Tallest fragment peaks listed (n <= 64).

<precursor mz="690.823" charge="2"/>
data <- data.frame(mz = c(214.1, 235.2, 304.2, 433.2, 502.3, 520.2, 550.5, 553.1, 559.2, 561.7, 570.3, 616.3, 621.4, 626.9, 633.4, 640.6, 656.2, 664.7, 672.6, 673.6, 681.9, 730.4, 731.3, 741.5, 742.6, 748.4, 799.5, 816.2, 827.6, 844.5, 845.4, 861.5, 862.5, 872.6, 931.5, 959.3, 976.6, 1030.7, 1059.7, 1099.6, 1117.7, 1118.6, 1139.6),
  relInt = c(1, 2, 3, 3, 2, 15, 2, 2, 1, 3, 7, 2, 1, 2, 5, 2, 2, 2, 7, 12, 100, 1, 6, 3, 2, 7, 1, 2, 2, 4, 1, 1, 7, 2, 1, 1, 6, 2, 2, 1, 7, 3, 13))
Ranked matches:
#1 QIYNNDISEER (99%)
Matched intensity: 61% | Bonds covered: 6 of 10 | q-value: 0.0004 | Taxon: Staphylococcus aureus | Observed mass: 1379.631 Da
Matched peaks:
- y2+, 304.2
- y3+, 433.2
- y4+, 520.2
- y9++, 570.3
- precursor-H2O++, 681.9
- b7+, 861.5
- y7+, 862.5
- y8+, 976.6
- y9+, 1139.6

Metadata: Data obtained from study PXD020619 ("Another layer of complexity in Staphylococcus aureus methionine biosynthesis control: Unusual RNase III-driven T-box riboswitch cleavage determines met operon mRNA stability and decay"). Species sampled: Staphylococcus aureus subsp. aureus str. Newman. Experimental condition: strain: Newman; material: cells; medium: chemically defined medium without methionine; treatment: methionine addition after methionine deprivation; dose: 10 mM methionine. Protease used: trypsin. Fragment m/z values are accurate only to about 0.5.